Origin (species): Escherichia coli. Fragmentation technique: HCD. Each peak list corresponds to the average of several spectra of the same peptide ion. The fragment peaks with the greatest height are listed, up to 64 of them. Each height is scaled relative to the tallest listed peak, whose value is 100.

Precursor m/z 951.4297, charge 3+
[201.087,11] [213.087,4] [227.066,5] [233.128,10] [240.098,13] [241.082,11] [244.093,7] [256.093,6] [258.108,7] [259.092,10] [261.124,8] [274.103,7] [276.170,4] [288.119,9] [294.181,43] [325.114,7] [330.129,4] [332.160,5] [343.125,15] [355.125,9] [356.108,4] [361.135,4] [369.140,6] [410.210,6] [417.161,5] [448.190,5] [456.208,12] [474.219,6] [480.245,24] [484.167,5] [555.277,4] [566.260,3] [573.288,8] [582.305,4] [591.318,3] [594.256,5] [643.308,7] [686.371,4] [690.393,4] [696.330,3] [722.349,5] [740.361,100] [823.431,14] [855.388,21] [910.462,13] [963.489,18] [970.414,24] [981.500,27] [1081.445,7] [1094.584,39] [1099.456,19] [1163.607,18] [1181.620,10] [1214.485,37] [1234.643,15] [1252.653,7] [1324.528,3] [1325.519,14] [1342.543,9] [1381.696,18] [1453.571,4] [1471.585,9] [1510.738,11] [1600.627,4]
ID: DASSIVLHSALSAEEQDEDDPYADFK, almost certain, 99%
Chemical formula: C122H182N30O49; Matched intensity: 92%; Bonds covered: 21 of 25; Organism: Escherichia coli; Stretches of unproven order: D1-S3, A23-D24, F25-K26
Matched peaks: 201.087 internal-AE, 213.087 internal-DP, 233.128 internal-PY-CO, 240.098 internal-EQ-H2O, 241.082 internal-EE-H2O, 244.093 internal-QD, 256.093 b3-H2O, 258.108 internal-EQ, 259.092 internal-EE, 261.124 internal-PY, 274.103 b3, 276.170 y2-H2O, 288.119 internal-SAE, 294.181 y2, 330.129 internal-AEE, 332.160 internal-PYA, 343.125 b4-H2O, 361.135 b4, 417.161 internal-SAEE, 456.208 b5-H2O, 474.219 b5, 480.245 y4, 555.277 b6-H2O, 573.288 b6, 582.305 b12-H2O^2+, 594.256 internal-PYADF, 643.308 y5, 686.371 b7, 722.349 y6-H2O, 740.361 y6, 823.431 b8, 855.388 y7, 910.462 b9, 963.489 b10-H2O, 970.414 y8, 981.500 b10, 1081.445 y9-H2O, 1094.584 b11, 1099.456 y9, 1163.607 b12-H2O, 1181.620 b12, 1214.485 y10, 1234.643 b13-H2O, 1252.653 b13, 1324.528 y11-H2O, 1325.519 y11-NH3, 1342.543 y11, 1381.696 b14, 1453.571 y12-H2O, 1471.585 y12, 1510.738 b15, 1600.627 y13